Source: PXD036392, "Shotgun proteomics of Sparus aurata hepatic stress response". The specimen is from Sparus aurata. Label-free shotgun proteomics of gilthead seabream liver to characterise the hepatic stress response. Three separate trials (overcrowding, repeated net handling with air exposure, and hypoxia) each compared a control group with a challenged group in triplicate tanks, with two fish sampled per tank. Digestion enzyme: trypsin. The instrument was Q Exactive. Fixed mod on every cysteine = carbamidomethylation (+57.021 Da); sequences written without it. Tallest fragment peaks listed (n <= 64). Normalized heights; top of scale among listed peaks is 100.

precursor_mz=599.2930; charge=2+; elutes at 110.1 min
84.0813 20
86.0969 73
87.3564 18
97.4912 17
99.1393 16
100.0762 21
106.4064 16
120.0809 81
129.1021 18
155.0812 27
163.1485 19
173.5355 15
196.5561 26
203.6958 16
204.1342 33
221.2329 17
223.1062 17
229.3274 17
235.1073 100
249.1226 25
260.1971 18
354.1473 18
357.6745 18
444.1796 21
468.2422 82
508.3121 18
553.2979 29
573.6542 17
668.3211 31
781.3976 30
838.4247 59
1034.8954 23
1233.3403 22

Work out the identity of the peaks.
204.1342 y(2) +GK | 553.2979 y(5) +TFT | 668.3211 y(6) +D | 781.3976 y(7) +I | 838.4247 y(8) +G | 468.2422 y(9)++ +P | 129.1021 y(1)-H2O | 235.1073 a(2) | 155.0812 internal-PG | 249.1226 internal-TF | 84.0813 imm(K-NH3) | 86.0969 imm(L/I) | 120.0809 imm(F)

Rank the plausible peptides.
DFPGIDTFTGK
P(correct): 99%